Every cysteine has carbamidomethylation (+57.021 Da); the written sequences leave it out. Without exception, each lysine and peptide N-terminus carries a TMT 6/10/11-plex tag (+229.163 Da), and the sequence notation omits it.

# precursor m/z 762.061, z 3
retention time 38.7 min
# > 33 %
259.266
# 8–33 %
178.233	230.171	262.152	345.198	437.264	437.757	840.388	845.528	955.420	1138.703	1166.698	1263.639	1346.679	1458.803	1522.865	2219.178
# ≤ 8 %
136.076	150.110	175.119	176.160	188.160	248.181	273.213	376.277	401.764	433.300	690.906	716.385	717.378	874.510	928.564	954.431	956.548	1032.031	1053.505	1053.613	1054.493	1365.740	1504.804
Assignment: DKGN[Deamidated]M[Oxidation]PLVNAQTYDSR (prob. 98%)
Molecular formula: C91[13C]8H160N24[15N]2O33S
Calculated mass: 2283.1571 Da
Share of listed intensity explained: 32%
Cleavages seen: 8 of 15
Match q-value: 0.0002
Protein match: Uncharacterized protein YhbB (yhbB, O31589)
Residues: 266-281
Species: Bacillus subtilis
Measured neutral mass: 2283.161 Da
Order taken from the database: K2-N4, P6-L7, A10-D14
Peak assignments: 136.076 imm(Y), 175.119 y1, 230.171 intact tag, 262.152 y2, 345.198 b1, 437.757 b4 2+, 840.388 y7, 874.510 b4, 954.431 y8, 1053.505 y9, 1263.639 y11, 1346.679 y12-CH4SO

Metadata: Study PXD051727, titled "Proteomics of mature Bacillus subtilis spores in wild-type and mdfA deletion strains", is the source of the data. The sample comes from Bacillus subtilis PY79. Sample details: strain: PY79; material: mature spores; extract: high pH reversed-phase peptide fraction; fraction: 3. Digestion protease: trypsin. These spectra were measured on Orbitrap Fusion.